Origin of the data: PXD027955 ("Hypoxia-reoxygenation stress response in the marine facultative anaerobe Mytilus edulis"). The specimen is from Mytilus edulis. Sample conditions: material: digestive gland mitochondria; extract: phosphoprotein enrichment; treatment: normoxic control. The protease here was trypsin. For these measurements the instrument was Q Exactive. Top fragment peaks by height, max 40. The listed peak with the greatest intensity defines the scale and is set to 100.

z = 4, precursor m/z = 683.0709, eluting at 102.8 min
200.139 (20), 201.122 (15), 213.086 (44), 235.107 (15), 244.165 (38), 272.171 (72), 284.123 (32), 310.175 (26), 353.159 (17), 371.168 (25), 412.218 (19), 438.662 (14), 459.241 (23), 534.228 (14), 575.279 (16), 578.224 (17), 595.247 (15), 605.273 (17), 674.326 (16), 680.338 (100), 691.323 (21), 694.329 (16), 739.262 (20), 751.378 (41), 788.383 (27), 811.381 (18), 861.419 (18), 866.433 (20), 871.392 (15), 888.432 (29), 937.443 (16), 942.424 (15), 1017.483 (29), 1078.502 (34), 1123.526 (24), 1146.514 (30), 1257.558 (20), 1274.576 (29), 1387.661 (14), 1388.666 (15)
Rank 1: YPDAKPSWYAYIQEEHAPSWYK
Chance of being right: 90%
Alternatives: n/a
Mods: none | Formula: C131H173N29O36 | Precursor mass error: -1.9 ppm | Intensity explained: 49% | Bonds covered: 10 of 21 | Residues the ladder does not order: Y1-K5, P6-Y9, A10-Y11, P18-W20, Y21-K22
Marked peaks:
int PDA	284.123
y2	310.175
int PSW-H2O	353.159
int PSW	371.168
int PDAK	412.218
b5	575.279
int PSWYA	605.273
y5	680.338
y11++	694.329
y6	751.378
y13++	811.381
y7	888.432
y8	1017.483
y9	1146.514
y10-NH3	1257.558
y10	1274.576
y11	1387.661
y11 M+1	1388.666